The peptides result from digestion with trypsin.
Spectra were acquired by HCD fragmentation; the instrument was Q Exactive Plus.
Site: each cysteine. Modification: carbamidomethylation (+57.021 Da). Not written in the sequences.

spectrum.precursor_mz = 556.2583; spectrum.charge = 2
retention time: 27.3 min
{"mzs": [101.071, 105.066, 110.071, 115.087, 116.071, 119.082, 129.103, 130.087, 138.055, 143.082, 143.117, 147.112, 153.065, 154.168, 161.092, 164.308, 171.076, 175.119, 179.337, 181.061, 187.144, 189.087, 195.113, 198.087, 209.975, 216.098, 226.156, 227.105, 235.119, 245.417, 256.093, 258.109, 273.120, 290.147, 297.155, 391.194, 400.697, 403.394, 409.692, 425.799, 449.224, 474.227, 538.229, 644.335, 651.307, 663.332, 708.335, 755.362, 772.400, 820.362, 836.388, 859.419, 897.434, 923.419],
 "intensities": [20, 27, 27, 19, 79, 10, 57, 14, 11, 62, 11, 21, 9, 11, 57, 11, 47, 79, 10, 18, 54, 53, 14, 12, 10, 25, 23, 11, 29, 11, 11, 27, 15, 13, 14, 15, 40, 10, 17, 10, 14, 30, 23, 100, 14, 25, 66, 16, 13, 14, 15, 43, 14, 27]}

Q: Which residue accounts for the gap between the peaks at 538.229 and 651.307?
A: The step is 113.078; leucine or isoleucine (L/I) has residue mass 113.084 and matches it.

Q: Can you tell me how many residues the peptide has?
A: 10 amino acid residues.

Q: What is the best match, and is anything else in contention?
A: STSQGIM(ox)TDR [confident, 99%]

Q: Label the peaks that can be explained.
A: 101.071 is imm Q, 161.092 is a2, 171.076 is b2-H2O, 175.119 is y1, 189.087 is b2, 258.109 is b3-H2O, 273.120 is y2-NH3, 290.147 is y2, 391.194 is y3, 409.692 is y7-H2O²⁺, 474.227 is y4-CH4SO, 538.229 is y4, 644.335 is y6-CH4SO, 651.307 is y5, 708.335 is y6, 772.400 is y7-CH4SO, 836.388 is y7, 923.419 is y8

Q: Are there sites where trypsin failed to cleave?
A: Zero missed sites.